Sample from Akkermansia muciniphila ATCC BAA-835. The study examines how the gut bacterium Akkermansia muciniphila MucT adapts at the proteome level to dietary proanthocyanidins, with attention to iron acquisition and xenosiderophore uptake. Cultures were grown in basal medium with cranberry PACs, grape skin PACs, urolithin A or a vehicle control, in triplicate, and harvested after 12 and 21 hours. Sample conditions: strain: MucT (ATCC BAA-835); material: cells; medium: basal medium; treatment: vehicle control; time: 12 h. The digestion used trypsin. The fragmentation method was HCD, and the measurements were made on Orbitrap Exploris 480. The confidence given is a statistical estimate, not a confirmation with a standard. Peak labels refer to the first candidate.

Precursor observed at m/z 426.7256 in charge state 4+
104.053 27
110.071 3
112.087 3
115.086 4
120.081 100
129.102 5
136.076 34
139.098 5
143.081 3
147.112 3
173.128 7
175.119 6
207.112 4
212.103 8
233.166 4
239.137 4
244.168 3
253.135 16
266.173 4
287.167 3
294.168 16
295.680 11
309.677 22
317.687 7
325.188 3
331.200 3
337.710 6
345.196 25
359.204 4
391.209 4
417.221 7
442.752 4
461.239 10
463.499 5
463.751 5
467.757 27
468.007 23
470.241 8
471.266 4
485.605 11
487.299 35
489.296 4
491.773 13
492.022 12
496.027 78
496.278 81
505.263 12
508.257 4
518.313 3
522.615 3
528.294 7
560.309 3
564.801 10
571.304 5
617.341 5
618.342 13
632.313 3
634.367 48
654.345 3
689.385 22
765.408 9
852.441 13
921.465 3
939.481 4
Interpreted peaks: {"147.112": "y1", "244.168": "y2", "487.299": "y4", "634.367": "y5", "317.687": "y5++", "765.408": "y6", "508.257": "y8++", "294.168": "b2", "505.263": "b4", "253.135": "b4++", "618.342": "b5", "309.677": "b5++", "689.385": "b6", "345.196": "b6++", "852.441": "b7", "939.481": "b8", "470.241": "b8++", "129.102": "y1-H2O", "617.341": "y5-NH3", "921.465": "b8-H2O", "461.239": "b8-H2O++", "266.173": "a2", "212.103": "int(PN)", "325.188": "int(PNI)", "391.209": "int(FSR)", "104.053": "imm. M", "110.071": "imm. H", "112.087": "imm. R-NH3", "120.081": "imm. F", "136.076": "imm. Y"}
Peptide: RHPNIAYSMFSRPK
How sure: confident
Mods: none
Elemental formula: C76H118N24O19S
Mass error: +0.4 ppm
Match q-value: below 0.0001
Taxon: Akkermansia muciniphila
Stretches of unproven order: R1-H2, P3-N4, S11-R12